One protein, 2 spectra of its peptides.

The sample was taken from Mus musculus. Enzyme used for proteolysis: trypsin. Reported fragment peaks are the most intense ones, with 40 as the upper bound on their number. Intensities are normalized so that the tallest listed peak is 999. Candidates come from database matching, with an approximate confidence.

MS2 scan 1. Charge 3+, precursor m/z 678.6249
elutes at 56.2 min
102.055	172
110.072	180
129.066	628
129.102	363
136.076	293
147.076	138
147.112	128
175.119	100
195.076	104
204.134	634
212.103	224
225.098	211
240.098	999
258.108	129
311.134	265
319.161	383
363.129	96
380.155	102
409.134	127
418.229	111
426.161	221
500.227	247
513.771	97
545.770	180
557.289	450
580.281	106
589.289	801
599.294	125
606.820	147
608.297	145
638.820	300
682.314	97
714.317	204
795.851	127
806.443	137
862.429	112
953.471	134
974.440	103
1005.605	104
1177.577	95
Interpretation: EQADYC[Trioxidation]VSHM[Oxidation]KPYVDGK (good, 85%)
Ion assignments: [(102.055, "a1"), (110.072, "imm(H)"), (129.102, "y1-H2O"), (136.076, "imm(Y)"), (147.112, "y1"), (204.134, "y2"), (225.098, "SH internal"), (240.098, "b2-H2O"), (258.108, "b2"), (311.134, "b3-H2O"), (319.161, "y3"), (418.229, "y4"), (426.161, "b4-H2O"), (500.227, "SHM[Oxidation]K internal"), (513.771, "y9-CH4SO^2"), (545.770, "y9^2"), (557.289, "y10-CH4SO^2"), (580.281, "y10-H2O^2"), (589.289, "y10^2"), (606.820, "y11-CH4SO^2"), (638.820, "y11^2"), (682.314, "y12-CH4SO^2"), (714.317, "y12^2"), (795.851, "y13^2"), (806.443, "y7"), (953.471, "y8")]

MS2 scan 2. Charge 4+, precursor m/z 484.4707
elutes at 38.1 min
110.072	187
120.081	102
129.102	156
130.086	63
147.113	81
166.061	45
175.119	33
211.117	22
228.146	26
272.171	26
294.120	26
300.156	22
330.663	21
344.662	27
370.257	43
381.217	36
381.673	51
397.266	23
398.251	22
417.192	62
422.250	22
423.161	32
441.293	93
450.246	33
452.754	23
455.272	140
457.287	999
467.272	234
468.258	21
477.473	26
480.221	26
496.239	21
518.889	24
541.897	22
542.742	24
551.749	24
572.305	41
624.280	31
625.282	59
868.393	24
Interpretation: [Formyl]-HQEHKGEIDAHEDSFK (good, 85%)
Ion assignments: [(110.072, "imm(H)"), (120.081, "imm(F)"), (129.102, "y1-H2O"), (130.086, "y1-NH3"), (147.113, "y1"), (166.061, "b1"), (294.120, "b2"), (300.156, "GEI internal"), (344.662, "b5^2"), (381.217, "y3"), (381.673, "y6^2"), (417.192, "y7^2"), (423.161, "b3"), (496.239, "y4"), (518.889, "b13^3"), (542.742, "b9-H2O^2"), (551.749, "b9^2"), (624.280, "y11^2"), (625.282, "y5")]

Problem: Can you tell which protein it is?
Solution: Spectrin alpha chain, non-erythrocytic 1 (Sptan1, P16546).